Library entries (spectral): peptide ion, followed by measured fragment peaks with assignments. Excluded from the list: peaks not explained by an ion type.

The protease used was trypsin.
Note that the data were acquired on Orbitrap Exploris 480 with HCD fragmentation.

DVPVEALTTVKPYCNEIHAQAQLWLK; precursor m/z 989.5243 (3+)
129.10 76 y1-H2O
130.09 23 y1-NH3
136.08 30 imm Y
147.11 39 y1
159.09 84 imm W
187.11 98 a2
215.10 16 b2
260.20 40 y2
284.16 12 a3
312.16 37 b3
326.17 99 PVE internal
397.21 89 PVEA internal
446.28 38 y3
510.29 35 PVEAL internal
540.27 13 b5
547.81 43 y9 2+
559.37 13 y4
604.36 17 y10 2+
607.22 14 PYCNE internal
611.30 17 b6
724.39 14 b7
758.46 20 y6
886.53 30 y7
898.46 18 y15-H2O 2+
898.96 22 y15-H2O 2+ isotope
907.46 55 y15 2+
918.16 100 y24 3+
957.56 50 y8
971.51 46 y16 2+
1021.05 17 y17 2+
1071.57 25 y18 2+
1094.62 64 y9
1122.10 42 y19 2+
1122.59 91 y19 2+ isotope
1178.64 23 y20 2+
1179.13 42 y20 2+ isotope
1207.70 16 y10
1214.16 34 y21 2+
1269.68 13 y22-H2O 2+
1278.67 31 y22 2+
1376.74 19 y24 2+
1553.80 11 y13
1813.92 71 y15
P(correct): 99%